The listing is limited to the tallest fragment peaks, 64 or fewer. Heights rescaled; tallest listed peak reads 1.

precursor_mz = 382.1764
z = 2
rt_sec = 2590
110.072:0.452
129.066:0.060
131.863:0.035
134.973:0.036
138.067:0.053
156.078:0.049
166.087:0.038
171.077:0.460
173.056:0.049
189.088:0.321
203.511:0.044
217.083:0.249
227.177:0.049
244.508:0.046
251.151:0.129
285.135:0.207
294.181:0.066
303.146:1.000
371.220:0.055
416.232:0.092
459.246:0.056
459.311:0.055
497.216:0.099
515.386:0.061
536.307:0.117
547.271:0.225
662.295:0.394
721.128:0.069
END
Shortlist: {"TDMLHF": "99%"}
Error: +1.6 ppm; Protein: Transmembrane protein 231 (TMEM231, Q9H6L2); Location: 115-120; Protein's organism: Homo sapiens
Peak assignments:
110.072	immonium H
166.087	y1
189.088	a2
217.083	b2
251.151	LH internal
285.135	y2-H2O
303.146	y2
416.232	y3
497.216	DMLH internal
547.271	y4
662.295	y5

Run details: The sample material stems from Homo sapiens. For these spectra the fragmentation method was HCD.